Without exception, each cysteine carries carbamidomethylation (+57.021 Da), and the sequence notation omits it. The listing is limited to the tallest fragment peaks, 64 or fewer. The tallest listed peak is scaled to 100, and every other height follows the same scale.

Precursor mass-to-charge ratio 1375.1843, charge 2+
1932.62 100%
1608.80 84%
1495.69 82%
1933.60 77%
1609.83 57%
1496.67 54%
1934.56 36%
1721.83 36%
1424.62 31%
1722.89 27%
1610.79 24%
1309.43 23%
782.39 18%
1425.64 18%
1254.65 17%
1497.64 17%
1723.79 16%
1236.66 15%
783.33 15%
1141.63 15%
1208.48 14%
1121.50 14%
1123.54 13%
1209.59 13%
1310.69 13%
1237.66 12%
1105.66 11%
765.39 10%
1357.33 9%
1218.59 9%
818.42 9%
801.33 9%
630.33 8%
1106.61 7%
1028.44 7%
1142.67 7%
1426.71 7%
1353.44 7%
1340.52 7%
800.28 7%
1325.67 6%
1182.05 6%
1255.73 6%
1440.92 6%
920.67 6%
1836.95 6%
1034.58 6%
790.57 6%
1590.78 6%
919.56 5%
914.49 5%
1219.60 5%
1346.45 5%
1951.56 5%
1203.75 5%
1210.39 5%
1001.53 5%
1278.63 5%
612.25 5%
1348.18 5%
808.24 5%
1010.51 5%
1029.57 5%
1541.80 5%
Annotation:
790.57 y7
919.56 y8
1034.58 y9
1121.50 y10
1208.48 y11
1309.43 y12
1424.62 y13
1495.69 y14
1608.80 y15
1721.83 y16
630.33 b6
818.42 b8
1028.44 b10
1141.63 b11
1254.65 b12
1325.67 b13
1541.80 b15
1590.78 y15-H2O
612.25 b6-H2O
800.28 b8-H2O
801.33 b8-NH3
1010.51 b10-H2O
1123.54 b11-H2O
1236.66 b12-H2O
1029.57 b10 13C
1142.67 b11 13C
1209.59 y11 13C
1255.73 b12 13C
1425.64 y13 13C
1496.67 y14 13C
1609.83 y15 13C
1722.89 y16 13C
Best candidate: TGNDLESTPIIIADTSSDESLLQMAK
ID confidence: 90%
Mods: none
Calculated mass: 2748.3375 Da
Precursor mass error: +6.0 ppm
Measured neutral mass: 2748.354 Da
Order not shown by the fragments: T1-E6, S7-T8, P9-I10, S20-K26

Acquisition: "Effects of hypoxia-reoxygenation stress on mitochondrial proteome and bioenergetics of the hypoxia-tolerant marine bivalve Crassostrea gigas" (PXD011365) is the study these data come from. Sample: Magallana gigas. Sample conditions: material: gill mitochondria; extract: phosphoprotein-enriched mitochondrial proteins. Enzymatic digestion was performed using trypsin. Expect fragment mass errors of up to 0.5 m/z.